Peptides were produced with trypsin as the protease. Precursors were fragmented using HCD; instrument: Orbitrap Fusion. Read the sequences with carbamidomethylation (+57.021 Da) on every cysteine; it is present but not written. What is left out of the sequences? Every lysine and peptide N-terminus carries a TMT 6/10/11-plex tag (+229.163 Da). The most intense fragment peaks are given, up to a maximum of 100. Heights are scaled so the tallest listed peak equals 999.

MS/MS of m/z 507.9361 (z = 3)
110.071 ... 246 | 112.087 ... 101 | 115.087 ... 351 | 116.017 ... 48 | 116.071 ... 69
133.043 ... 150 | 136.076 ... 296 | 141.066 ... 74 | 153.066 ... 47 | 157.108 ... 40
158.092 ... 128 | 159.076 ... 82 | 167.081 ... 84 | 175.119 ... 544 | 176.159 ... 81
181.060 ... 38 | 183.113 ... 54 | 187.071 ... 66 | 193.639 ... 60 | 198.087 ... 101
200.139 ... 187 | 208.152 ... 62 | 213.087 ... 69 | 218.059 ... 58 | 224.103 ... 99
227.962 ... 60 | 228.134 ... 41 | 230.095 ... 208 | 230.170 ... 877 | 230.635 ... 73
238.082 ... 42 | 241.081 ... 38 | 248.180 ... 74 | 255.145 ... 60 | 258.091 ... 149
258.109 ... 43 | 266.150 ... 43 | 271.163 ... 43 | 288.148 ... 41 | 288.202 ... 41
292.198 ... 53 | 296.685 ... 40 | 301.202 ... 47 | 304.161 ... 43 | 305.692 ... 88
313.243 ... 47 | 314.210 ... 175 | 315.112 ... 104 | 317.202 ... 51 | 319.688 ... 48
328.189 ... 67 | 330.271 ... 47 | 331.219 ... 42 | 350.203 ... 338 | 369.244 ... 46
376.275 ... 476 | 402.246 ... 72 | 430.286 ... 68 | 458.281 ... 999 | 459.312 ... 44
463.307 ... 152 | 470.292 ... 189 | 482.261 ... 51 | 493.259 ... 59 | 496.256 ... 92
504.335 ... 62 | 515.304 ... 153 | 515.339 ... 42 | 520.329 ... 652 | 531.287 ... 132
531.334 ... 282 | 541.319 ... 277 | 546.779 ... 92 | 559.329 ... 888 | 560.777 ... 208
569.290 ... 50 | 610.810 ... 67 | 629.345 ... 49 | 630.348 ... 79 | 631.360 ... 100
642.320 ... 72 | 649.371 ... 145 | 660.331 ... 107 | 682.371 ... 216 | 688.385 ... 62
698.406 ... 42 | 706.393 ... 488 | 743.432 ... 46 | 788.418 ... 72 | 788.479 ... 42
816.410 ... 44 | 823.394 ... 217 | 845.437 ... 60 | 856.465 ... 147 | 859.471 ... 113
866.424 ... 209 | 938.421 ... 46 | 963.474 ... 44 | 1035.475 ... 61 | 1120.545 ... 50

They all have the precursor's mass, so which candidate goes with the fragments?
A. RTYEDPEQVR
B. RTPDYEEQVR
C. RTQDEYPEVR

Option B: RTPDYEEQVR.

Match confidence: fairly high
Assignments:
230.170  cleaved tag
175.119  y1
350.203  b4++
136.076  imm(Y)
823.394  y6
682.371  b4-NH3
560.777  b7++
470.292  b2-NH3
531.287  y4
158.092  y1-NH3
660.331  y5
112.087  imm(R-NH3)
496.256  b6++
642.320  y5-H2O
402.246  y3
1035.475  y8
193.639  b1++
845.437  b5-NH3
1120.545  b7
938.421  y7
266.150  y4++
157.108  y1-H2O